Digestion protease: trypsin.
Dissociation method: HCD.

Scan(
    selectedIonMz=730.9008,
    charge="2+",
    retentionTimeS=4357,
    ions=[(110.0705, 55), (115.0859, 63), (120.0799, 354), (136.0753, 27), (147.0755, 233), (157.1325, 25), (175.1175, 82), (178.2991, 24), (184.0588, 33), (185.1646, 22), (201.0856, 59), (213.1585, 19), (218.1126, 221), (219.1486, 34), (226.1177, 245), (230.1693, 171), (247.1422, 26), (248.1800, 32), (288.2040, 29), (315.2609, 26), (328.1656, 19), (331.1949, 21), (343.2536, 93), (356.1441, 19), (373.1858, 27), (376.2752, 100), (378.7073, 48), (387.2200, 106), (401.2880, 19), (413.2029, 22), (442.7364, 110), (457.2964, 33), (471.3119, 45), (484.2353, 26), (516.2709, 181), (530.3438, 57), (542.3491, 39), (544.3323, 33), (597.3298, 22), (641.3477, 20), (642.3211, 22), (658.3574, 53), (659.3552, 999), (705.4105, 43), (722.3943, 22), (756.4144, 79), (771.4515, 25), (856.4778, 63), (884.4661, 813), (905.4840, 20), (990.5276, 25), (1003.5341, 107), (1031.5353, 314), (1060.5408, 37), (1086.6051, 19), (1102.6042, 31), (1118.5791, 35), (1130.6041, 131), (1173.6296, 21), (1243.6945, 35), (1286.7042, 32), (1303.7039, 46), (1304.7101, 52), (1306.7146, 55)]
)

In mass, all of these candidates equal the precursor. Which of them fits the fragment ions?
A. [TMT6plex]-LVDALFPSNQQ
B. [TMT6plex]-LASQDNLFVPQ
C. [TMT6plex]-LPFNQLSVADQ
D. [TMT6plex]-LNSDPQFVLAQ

D, peptide [TMT6plex]-LNSDPQFVLAQ. b and y ions matched to peaks: 2 for A, 2 for B, 2 for C and 12 for D.

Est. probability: 0.99
Assigned peaks:
- 120.08: immonium F
- 147.08: y1
- 185.16: internal-VL-28
- 201.09: y2-17
- 213.16: internal-VL
- 218.11: y2
- 219.15: internal-FV-28
- 226.12: internal-PQ
- 230.17: cleaved tag
- 247.14: internal-FV
- 315.26: a1
- 331.19: y3
- 343.25: b1
- 373.19: internal-PQF
- 457.30: b2
- 544.33: b3
- 641.35: b4-18
- 642.32: b4-17
- 659.36: b4
- 722.39: precursor-17^2
- 756.41: b5
- 884.47: b6
- 1003.53: a7
- 1031.54: b7
- 1102.60: a8
- 1130.60: b8
- 1243.69: b9